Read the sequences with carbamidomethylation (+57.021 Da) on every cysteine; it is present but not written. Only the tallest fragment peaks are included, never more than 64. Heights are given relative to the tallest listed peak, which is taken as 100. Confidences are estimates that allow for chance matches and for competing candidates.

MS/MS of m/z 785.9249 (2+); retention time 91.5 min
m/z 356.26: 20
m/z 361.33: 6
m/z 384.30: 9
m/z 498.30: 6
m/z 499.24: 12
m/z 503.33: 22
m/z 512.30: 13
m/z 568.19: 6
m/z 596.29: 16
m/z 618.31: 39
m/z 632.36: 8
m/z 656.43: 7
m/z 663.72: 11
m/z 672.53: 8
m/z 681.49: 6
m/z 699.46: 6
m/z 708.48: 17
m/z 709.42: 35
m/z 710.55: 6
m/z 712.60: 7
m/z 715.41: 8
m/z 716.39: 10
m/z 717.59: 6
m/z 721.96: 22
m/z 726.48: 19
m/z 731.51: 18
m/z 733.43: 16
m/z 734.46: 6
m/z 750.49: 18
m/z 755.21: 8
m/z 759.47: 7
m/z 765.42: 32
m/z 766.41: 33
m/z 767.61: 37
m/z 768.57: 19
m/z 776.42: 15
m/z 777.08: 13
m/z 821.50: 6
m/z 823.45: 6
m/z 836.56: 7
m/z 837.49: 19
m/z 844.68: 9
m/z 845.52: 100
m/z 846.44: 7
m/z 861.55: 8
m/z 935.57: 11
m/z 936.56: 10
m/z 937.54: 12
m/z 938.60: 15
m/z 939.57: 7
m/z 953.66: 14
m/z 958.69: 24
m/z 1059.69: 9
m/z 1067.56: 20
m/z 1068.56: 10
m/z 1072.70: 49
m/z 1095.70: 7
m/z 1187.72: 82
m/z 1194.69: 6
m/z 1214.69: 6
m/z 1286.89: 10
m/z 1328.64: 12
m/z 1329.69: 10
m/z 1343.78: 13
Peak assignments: 361.33: y3 | 503.33: y5 | 618.31: y6 | 731.51: y7 | 845.52: y8 | 958.69: y9 | 1072.70: y10 | 1187.72: y11 | 1286.89: y12 | 1343.78: y13 | 672.53: y13^2+ | 721.96: y14^2+ | 750.49: y15^2+ | 384.30: b5 | 499.24: b6 | 726.48: b8 | 953.66: b10 | 596.29: b7-NH3 | 708.48: b8-H2O | 709.42: b8-NH3 | 823.45: b9-NH3 | 935.57: b10-H2O | 356.26: a5 | 777.08: parent-H2O^2+ | 710.55: b8-NH3 isotope | 846.44: y8 isotope
Hits:
#1 AGVGVDNINIDAATLK (very high, 99%)
Modified residues: none
Calculated mass: 1569.8362 Da
Precursor error: -0.6 ppm
Share of listed intensity explained: 57%
Order taken from the database: T14-K16

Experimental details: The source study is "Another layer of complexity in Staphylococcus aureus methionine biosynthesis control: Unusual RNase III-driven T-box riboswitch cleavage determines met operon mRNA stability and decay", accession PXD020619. This sample is of Staphylococcus aureus subsp. aureus str. Newman origin. Peptides were generated by digestion with trypsin. Fragmentation used: CID. Fragment tolerance: 0.5 m/z.